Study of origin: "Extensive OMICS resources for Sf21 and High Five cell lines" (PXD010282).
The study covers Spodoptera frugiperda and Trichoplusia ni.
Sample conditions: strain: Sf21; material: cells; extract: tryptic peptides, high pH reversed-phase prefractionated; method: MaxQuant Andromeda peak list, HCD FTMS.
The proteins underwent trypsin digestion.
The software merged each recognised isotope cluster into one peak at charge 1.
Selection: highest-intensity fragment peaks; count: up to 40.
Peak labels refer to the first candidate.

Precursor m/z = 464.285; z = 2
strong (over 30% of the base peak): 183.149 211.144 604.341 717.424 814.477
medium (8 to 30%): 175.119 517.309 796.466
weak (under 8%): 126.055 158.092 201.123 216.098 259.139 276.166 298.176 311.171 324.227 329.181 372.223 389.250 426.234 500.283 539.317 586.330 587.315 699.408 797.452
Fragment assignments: y1 175.119 | y2 276.166 | y3 389.250 | y4 517.309 | y5 604.341 | y6 717.424 | y7 814.477 | b2 211.144 | b3 324.227 | b5 539.317 | y1-NH3 158.092 | y2-NH3 259.139 | y3-NH3 372.223 | y4-NH3 500.283 | y5-H2O 586.330 | y5-NH3 587.315 | y6-H2O 699.408 | y7-H2O 796.466 | y7-NH3 797.452 | a2 183.149 | LS internal 201.123 | SQ internal 216.098 | PLS internal 298.176 | LSQ-H2O internal 311.171 | LSQ internal 329.181 | PLSQ internal 426.234
Best candidate: LPLSQLTR [secure]
Modifications: none
Monoisotopic mass: 926.5549 Da
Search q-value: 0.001
Observed mass: 926.555 Da
Residues whose order the peaks leave open: none